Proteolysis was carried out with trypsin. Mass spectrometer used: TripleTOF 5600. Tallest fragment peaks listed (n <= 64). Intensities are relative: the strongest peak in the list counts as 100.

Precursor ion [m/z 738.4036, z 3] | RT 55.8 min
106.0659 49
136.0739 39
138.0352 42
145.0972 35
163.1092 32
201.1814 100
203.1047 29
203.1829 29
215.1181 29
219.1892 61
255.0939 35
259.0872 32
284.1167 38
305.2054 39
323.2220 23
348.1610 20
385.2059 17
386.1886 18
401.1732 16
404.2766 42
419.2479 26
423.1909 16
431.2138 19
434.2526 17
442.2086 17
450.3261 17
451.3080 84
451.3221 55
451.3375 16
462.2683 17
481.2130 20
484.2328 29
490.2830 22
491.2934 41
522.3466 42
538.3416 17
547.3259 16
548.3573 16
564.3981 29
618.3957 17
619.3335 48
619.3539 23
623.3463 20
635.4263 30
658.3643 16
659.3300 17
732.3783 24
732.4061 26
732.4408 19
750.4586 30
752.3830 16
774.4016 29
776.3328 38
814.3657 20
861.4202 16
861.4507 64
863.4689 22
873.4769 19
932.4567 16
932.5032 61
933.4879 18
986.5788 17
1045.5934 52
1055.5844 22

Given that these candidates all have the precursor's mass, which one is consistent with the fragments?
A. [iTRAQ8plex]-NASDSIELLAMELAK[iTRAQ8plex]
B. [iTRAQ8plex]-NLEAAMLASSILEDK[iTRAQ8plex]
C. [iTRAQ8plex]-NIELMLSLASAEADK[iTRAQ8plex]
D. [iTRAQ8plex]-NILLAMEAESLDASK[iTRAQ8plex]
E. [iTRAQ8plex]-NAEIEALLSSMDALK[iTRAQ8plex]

E; [iTRAQ8plex]-NAEIEALLSSMDALK[iTRAQ8plex].

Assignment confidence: firm, 99%
Labelled peaks:
m/z 451.32: y1
m/z 564.40: y2
m/z 635.43: y3
m/z 750.46: y4
m/z 1055.58: y7
m/z 419.25: b1
m/z 490.28: b2
m/z 619.33: b3
m/z 732.41: b4
m/z 861.45: b5
m/z 932.50: b6
m/z 1045.59: b7
m/z 732.44: y4-H2O